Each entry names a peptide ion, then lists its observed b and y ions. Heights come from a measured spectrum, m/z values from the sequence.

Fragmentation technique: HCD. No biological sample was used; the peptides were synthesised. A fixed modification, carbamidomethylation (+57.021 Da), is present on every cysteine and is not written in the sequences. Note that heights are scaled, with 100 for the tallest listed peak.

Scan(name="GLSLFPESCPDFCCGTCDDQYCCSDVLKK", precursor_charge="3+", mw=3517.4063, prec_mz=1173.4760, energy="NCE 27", x=np.array([1674.658, 1574.600, 1501.065, 1452.539, 1415.629, 1388.018, 1344.502, 1300.602, 1264.486, 1172.544, 1158.447, 1084.912, 1009.481, 991.455, 924.882, 765.832, 689.419, 518.297, 487.360, 388.292, 371.229, 275.208, 258.145, 171.113, 147.113]), abundance=np.array([2, 13, 100, 4, 4, 10, 7, 5, 19, 2, 4, 3, 4, 2, 3, 2, 2, 12, 4, 3, 12, 3, 14, 4, 2]), label=["y27^2", "y25^2", "y24^2", "y23^2", "y11", "y22^2", "y21^2", "y10", "y20^2", "y9", "y18^2", "y17^2", "y8", "b9", "y15^2", "y12^2", "y6", "b5", "y4", "y3", "b4", "y2", "b3", "b2", "y1"])

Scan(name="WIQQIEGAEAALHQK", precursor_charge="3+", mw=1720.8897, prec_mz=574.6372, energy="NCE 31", x=np.array([1294.675, 1166.616, 1055.516, 1053.532, 926.473, 924.490, 867.468, 855.436, 798.414, 796.431, 768.412, 711.870, 669.372, 667.389, 647.841, 596.352, 583.812, 556.288, 527.270, 525.314, 462.749, 434.238, 428.229, 412.230, 398.719, 334.198, 300.171, 298.679, 275.171, 263.161, 206.619, 147.113]), abundance=np.array([7, 33, 5, 62, 8, 92, 21, 13, 5, 70, 25, 31, 21, 100, 18, 76, 22, 42, 29, 51, 29, 9, 38, 89, 9, 23, 50, 9, 38, 5, 2, 17]), label=["y12", "y11", "b9", "y10", "b8", "y9", "y8", "b7", "b6", "y7", "y14^2", "y13^2", "b5", "y6", "y12^2", "y5", "y11^2", "b4", "y10^2", "y4", "y9^2", "y8^2", "b3", "y3", "y7^2", "y6^2", "b2", "y5^2", "y2", "y4^2", "y3^2", "y1"])

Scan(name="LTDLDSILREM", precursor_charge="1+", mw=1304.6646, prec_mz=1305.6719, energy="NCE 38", x=np.array([1156.621, 1091.540, 1027.578, 976.513, 863.429, 758.393, 748.402, 661.370, 645.309, 558.277, 548.286, 443.250, 435.202, 330.166, 279.101, 215.139]), abundance=np.array([5, 2, 6, 35, 2, 3, 100, 5, 13, 12, 9, 7, 11, 37, 2, 7]), label=["b10", "y9", "b9", "y8", "y7", "b7", "y6", "y5", "b6", "b5", "y4", "b4", "y3", "b3", "y2", "b2"])

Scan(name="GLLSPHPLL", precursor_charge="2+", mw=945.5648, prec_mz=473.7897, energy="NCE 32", x=np.array([815.477, 776.466, 663.382, 605.341, 576.350, 479.298, 408.242, 371.229, 342.239, 288.679, 284.197, 245.186, 171.113, 132.102]), abundance=np.array([1, 53, 46, 2, 69, 55, 4, 6, 100, 2, 14, 9, 65, 7]), label=["b8", "y7", "y6", "b6", "y5", "y4", "b8^2", "b4", "y3", "y5^2", "b3", "y2", "b2", "y1"])

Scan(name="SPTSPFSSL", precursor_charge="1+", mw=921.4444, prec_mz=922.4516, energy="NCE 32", x=np.array([835.420, 791.357, 738.367, 704.325, 637.319, 617.293, 550.287, 470.225, 453.234, 373.172, 306.166, 286.140, 219.134, 185.092, 132.102]), abundance=np.array([5, 4, 1, 6, 18, 11, 100, 7, 6, 20, 9, 11, 5, 14, 1]), label=["y8", "b8", "y7", "b7", "y6", "b6", "y5", "b5", "y4", "b4", "y3", "b3", "y2", "b2", "y1"])

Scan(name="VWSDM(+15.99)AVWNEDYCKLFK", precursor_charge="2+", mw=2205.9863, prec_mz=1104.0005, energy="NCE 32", x=np.array([1921.846, 1834.814, 1572.752, 1501.714, 1402.646, 1216.567, 1102.524, 1054.466, 991.434, 973.481, 961.427, 957.413, 917.911, 860.397, 858.454, 805.355, 786.879, 751.361, 706.286, 701.827, 695.391, 635.249, 535.360, 488.214, 407.265, 373.187, 294.181, 286.155, 147.113]), abundance=np.array([5, 3, 16, 28, 100, 52, 23, 5, 4, 23, 8, 2, 4, 4, 33, 16, 3, 2, 36, 5, 22, 11, 22, 10, 22, 6, 34, 45, 16]), label=["y15", "y14", "y12", "y11", "y10", "y9", "y8", "y16^2", "b8", "y7", "y15^2", "b15^2", "y14^2", "y13^2", "y6", "b7", "y12^2", "y11^2", "b6", "y10^2", "y5", "b5", "y4", "b4", "y3", "b3", "y2", "b2", "y1"])